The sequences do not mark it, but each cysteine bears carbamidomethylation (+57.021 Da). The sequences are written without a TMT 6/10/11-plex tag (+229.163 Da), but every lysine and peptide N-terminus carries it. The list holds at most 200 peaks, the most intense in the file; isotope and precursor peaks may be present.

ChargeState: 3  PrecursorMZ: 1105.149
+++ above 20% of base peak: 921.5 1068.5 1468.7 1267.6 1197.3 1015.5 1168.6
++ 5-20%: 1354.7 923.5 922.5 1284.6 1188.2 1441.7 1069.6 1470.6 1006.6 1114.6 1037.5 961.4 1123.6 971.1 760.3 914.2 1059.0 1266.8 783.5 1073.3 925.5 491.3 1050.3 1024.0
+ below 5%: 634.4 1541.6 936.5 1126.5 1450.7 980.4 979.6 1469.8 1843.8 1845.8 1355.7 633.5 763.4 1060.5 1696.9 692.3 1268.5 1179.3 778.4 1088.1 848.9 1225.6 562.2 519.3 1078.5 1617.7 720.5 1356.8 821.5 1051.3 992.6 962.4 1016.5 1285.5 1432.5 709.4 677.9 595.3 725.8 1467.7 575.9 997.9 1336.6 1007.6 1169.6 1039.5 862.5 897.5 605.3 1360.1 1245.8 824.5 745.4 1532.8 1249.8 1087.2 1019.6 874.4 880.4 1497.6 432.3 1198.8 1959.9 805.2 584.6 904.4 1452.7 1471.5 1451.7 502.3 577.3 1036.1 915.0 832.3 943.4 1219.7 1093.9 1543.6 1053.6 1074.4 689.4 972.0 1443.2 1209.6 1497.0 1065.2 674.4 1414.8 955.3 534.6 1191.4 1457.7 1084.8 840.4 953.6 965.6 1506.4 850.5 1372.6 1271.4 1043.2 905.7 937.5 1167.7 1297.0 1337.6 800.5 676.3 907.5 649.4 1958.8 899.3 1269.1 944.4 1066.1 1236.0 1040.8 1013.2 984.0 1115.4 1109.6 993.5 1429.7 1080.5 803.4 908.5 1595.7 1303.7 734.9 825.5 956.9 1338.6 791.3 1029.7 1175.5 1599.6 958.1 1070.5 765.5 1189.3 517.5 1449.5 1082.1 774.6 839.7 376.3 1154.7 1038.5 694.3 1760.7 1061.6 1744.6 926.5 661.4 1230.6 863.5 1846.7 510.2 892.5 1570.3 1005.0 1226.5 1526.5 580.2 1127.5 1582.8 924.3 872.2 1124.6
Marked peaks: 595.3 y5, 709.4 y6 +N, 921.5 y8 +PD, 1068.5 y9 +F, 1284.6 y11 +SE, 1470.6 y13 +DA, 1617.7 y14 +F, 1845.8 y16 +PM, 923.5 y16++, 1024.0 y18++ +SN, 633.5 b4, 720.5 b5 +S, 821.5 b6 +T, 936.5 b7 +D, 1037.5 b8 +T, 1168.6 b9 +M, 1267.6 b10 +V, 1354.7 b11 +S, 1468.7 b12 +N, 1696.9 b14 +PM, 1843.8 b15 +F, 1059.0 b18++ +DAS, 1123.6 b19++ +E, 1197.3 b20++ +F, 1441.7 b24++, 1336.6 b11-H2O, 1450.7 b12-H2O, 1006.6 b17-H2O++, 1114.6 b19-H2O++, 1188.2 b20-H2O++, 937.5 b7 13C, 1038.5 b8 13C, 1069.6 y9 13C, 1169.6 b9 13C, 1268.5 b10 13C, 1285.5 y11 13C, 1337.6 b11-H2O 13C, 1451.7 b12-H2O 13C, 1469.8 b12 13C, 1471.5 y13 13C, 1846.7 y16 13C
What it could be:
1. GSQMSTDTMVSNPMFDASEFPDNYEAGR (prob. 0.99)
Modified residues: only the fixed ones
Chemical formula: C136[13C]4H210N35[15N]O51S3
Matched intensity: 62%
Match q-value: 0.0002
Species: Homo sapiens

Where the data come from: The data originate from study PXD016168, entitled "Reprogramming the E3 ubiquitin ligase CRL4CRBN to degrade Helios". The biological material was derived from Homo sapiens. Experimental condition: run type: fraction series; strain: Jurkat; material: cells; health: T-cell acute lymphoblastic leukemia cell line; time: 4 hours; tmt channels: vehicle (DMSO) x3, ALV1 1 µM, ALV2 1 µM; fraction: 15. The proteins underwent trypsin digestion. Acquired on Orbitrap Fusion Lumos with CID. Fragments were measured at unit resolution, so match them within 0.5 m/z.